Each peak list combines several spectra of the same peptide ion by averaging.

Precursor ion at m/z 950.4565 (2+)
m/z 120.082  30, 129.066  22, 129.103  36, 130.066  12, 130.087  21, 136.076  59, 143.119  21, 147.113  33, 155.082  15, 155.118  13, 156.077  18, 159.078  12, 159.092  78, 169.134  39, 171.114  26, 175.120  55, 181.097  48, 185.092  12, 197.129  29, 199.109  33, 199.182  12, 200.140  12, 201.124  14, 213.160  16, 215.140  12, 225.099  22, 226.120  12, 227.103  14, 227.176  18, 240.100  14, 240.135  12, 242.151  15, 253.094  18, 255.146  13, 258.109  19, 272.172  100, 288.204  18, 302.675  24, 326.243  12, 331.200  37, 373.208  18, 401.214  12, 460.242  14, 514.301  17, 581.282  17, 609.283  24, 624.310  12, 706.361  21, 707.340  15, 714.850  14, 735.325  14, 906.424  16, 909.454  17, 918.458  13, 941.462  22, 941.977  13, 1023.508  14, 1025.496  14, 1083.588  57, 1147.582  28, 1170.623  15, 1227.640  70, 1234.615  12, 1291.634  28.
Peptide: GIWN(+0.98)HGSPLFM(+15.99)EIEPR
Estimated confidence: 99%
Modified residues: deamidation on N4 and oxidation on M11
Molecular formula: C86H126N22O25S
Calculated mass: 1898.8985 Da
Matched intensity: 45%
From protein: Nucleoside-specific channel-forming protein Tsx (tsx, P0A927)
Position in protein: 90-105
Organism: Escherichia coli
Peak identities:
m/z 120.082  30 = imm. F, 129.066  22 = ?, 129.103  36 = ?, 130.066  12 = ?, 130.087  21 = ?, 136.076  59 = ?, 143.119  21 = a2, 147.113  33 = ?, 155.082  15 = ?, 155.118  13 = ?, 156.077  18 = ?, 159.078  12 = ?, 159.092  78 = imm. W, 169.134  39 = ?, 171.114  26 = b2, 175.120  55 = y1, 181.097  48 = ?, 185.092  12 = ?, 197.129  29 = ?, 199.109  33 = ?, 199.182  12 = ?, 200.140  12 = ?, 201.124  14 = ?, 213.160  16 = ?, 215.140  12 = ?, 225.099  22 = ?, 226.120  12 = ?, 227.103  14 = ?, 227.176  18 = ?, 240.100  14 = ?, 240.135  12 = ?, 242.151  15 = ?, 253.094  18 = ?, 255.146  13 = y2-NH3, 258.109  19 = ?, 272.172  100 = y2, 288.204  18 = ?, 302.675  24 = ?, 326.243  12 = ?, 331.200  37 = ?, 373.208  18 = ?, 401.214  12 = y3, 460.242  14 = ?, 514.301  17 = y4, 581.282  17 = a5, 609.283  24 = b5, 624.310  12 = ?, 706.361  21 = ?, 707.340  15 = ?, 714.850  14 = y12^2+, 735.325  14 = b7-H2O, 906.424  16 = ?, 909.454  17 = ?, 918.458  13 = p-CH4SO^2+, 941.462  22 = p-H2O^2+, 941.977  13 = p-H2O^2+ isotope, 1023.508  14 = ?, 1025.496  14 = ?, 1083.588  57 = y9-CH4SO, 1147.582  28 = y9, 1170.623  15 = y10-CH4SO, 1227.640  70 = y11-CH4SO, 1234.615  12 = y10, 1291.634  28 = y11.

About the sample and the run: Taxon: Escherichia coli. Fragmentation technique: HCD.